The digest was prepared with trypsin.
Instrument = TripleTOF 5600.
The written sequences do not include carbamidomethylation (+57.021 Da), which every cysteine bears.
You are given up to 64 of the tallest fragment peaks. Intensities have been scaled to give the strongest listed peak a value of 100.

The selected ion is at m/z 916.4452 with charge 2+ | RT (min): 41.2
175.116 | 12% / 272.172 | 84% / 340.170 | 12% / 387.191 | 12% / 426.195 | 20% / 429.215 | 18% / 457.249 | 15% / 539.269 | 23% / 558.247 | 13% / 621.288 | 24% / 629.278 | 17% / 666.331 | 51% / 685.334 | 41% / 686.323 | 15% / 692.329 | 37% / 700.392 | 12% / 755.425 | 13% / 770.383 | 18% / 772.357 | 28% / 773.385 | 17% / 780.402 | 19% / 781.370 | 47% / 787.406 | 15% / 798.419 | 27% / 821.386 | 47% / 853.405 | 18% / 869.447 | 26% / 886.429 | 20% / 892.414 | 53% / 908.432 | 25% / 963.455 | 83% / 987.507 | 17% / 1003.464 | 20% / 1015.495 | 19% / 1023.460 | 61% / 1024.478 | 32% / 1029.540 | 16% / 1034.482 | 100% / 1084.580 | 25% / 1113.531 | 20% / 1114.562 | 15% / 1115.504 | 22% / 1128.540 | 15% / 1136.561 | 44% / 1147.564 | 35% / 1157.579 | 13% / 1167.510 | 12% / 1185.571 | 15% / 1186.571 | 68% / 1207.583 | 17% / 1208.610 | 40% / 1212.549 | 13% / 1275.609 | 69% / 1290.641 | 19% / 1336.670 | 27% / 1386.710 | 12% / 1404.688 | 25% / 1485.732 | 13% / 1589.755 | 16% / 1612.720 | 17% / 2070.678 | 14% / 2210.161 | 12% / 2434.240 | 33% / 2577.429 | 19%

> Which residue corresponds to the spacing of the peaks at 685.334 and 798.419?
A gap of 113.085 fits leucine or isoleucine (L/I), residue mass 113.084.

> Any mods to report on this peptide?
No.

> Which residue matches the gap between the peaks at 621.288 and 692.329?
The gap equals 71.041 and corresponds to alanine (A), which has a residue mass of 71.037.

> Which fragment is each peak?
y1 +R	175.116
y2 +P	272.172
y3 +D	387.191
y5 +SF	621.288
y6 +A	692.329
y7 +E	821.386
y8 +A	892.414
y9 +A	963.455
y10 +A	1034.482
y11 +L	1147.564
y12 +Q	1275.609
y14 +WQ	1589.755
b3 +ELW	429.215
b5 +QQ	685.334
b6 +L	798.419
b7 +A	869.447
y13-NH3	1386.710
b4-H2O	539.269
b6-H2O	780.402
b6-NH3	781.370

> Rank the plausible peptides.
{"ELWQQLAAAEASFDPR": "confident"}

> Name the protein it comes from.
Curved DNA-binding protein (cbpA, A0AAP6NY53), residues 284 to 299 (not unique: other genes encoding it, 1).

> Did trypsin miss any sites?
It has none.

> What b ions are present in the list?
b3, b5, b6 and b7.